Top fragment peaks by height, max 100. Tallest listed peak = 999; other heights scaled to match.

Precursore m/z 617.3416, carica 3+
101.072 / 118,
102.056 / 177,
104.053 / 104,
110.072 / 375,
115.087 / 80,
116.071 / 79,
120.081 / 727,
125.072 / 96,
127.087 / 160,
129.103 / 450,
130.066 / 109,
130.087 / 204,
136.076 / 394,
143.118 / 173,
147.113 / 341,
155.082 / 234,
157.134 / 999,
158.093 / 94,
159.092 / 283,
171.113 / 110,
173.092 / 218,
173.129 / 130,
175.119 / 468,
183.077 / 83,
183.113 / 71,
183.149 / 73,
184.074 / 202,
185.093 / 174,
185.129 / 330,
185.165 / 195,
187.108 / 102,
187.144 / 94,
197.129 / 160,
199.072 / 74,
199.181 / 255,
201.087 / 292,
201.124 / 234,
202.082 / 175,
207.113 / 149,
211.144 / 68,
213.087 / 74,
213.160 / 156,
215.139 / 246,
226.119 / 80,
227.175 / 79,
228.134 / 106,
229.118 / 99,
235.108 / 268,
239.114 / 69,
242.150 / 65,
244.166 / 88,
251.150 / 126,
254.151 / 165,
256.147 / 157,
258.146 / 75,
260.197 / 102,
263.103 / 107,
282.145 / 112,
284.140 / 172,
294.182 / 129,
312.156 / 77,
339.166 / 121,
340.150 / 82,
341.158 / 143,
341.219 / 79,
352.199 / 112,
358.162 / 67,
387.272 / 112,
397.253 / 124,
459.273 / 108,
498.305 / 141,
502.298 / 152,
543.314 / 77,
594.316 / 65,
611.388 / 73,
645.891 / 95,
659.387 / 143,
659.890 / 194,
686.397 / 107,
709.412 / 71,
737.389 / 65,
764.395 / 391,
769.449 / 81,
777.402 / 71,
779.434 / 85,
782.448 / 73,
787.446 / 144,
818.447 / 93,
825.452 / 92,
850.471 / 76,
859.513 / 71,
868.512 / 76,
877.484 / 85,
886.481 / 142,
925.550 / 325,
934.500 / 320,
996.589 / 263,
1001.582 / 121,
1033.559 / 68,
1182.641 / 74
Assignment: AIESLGPWAGGSLITHLK
Assignment confidence: 0.99
Formula: C85H136N22O24; Calculated monoisotopic mass: 1849.0098 Da; Share of listed intensity explained: 28%; Cleavages seen: 8 of 17; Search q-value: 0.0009; From protein: Ropy-7 protein (ro-7, Q1K4V8); Residues: 568-585; Protein's organism: Neurospora crassa; Measured neutral mass: 1849.003 Da; Residues whose order the peaks leave open: A1-I2, E3-W8, G10-L13
Fragment assignments: imm. E (102.06), imm. H (110.07), y1-H2O (129.10), y1-NH3 (130.09), y1 (147.11), a2 (157.13), imm. W (159.09), b2 (185.13), GGS internal (202.08), SLG internal (258.15), y2 (260.20), ITH internal (352.20), y3 (397.25), y4 (498.31), y5 (611.39), y9 (925.55), y10 (996.59)

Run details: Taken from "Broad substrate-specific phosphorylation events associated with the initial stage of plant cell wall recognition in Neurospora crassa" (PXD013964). Biological source: Neurospora crassa. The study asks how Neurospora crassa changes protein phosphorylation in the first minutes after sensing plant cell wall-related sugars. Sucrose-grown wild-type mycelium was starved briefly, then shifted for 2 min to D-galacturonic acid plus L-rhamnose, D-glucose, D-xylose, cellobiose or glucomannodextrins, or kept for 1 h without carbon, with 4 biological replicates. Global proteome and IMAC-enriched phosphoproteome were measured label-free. Sample conditions: strain: FGSC 2489; genotype: wild type; medium: Vogel's salts, pre-grown on 2% sucrose; treatment: D-galacturonic acid + L-rhamnose; dose: 1 mM each; time: 2 minute. Cleaved with trypsin. The instrument in this experiment was Q Exactive.